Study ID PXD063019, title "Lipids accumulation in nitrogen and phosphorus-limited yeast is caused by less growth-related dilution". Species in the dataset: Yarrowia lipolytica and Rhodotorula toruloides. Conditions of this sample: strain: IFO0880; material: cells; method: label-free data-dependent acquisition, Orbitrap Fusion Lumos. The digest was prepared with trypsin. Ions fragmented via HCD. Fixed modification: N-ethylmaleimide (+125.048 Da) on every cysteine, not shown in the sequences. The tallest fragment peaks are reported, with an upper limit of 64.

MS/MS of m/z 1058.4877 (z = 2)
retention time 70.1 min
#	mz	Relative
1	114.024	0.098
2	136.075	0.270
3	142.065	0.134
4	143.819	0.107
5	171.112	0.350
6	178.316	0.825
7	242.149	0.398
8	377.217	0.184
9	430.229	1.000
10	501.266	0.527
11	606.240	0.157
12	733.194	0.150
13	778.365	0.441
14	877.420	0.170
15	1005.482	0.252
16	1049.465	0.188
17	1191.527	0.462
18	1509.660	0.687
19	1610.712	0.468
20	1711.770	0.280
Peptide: VAAYTTGGGFADYCIAPADK - 99%
Modifications: only the fixed ones; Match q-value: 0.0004; Measured neutral mass: 2114.961 Da
Labelled peaks:
430.229 y4
1509.660 y14
501.266 y5
1610.712 y15
1191.527 y10
778.365 b9
242.149 b3
171.112 b2
1711.770 y16
136.075 imm(Y)
1005.482 y8
1049.465 precursor-H2O²⁺